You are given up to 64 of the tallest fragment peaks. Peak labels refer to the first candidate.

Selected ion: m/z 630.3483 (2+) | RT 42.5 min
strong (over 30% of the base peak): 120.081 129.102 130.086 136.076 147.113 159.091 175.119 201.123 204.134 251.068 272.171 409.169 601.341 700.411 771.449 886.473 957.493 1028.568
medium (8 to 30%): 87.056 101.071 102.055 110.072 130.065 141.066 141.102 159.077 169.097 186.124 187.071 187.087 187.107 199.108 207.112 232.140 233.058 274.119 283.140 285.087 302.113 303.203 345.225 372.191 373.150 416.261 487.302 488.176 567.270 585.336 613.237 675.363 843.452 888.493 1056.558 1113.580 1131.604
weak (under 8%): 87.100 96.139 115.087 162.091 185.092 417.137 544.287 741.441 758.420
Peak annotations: 147.113 (y1 +K) | 204.134 (y2 +G) | 303.203 (y3 +V) | 585.336 (y6 +PAN) | 741.441 (y7 +R) | 888.493 (y8 +F) | 372.191 (b3 +[Gln->pyro-Glu]-QFL) | 675.363 (b5 +FR) | 843.452 (b7 +PA) | 957.493 (b8 +N) | 1056.558 (b9 +V) | 1113.580 (b10 +G) | 129.102 (y1-H2O) | 130.086 (y1-NH3) | 186.124 (y2-H2O) | 187.107 (y2-NH3) | 1028.568 (a9) | 283.140 (int(PAN)) | 87.056 (immonium N) | 101.071 (immonium Q) | 120.081 (immonium F)
Ranking: {"[Gln->pyro-Glu]-QFLFRPANVGK": 0.99}
Mods: cyclisation to pyroglutamate on the N-terminus | Calculated monoisotopic mass: 1258.6822 Da | Intensity explained: 39% | Bond coverage: 7 of 10 | Neutral mass: 1258.682 Da | Order not fixed by the main ion series: Q1-L3, P6-A7

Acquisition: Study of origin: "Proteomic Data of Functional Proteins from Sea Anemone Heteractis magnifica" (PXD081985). Recorded for this sample: organism: Heteractis magnifica; material: tentacle tissue. Cleavage enzyme: trypsin. The measurements used Q Exactive as the mass spectrometer and HCD for fragmentation.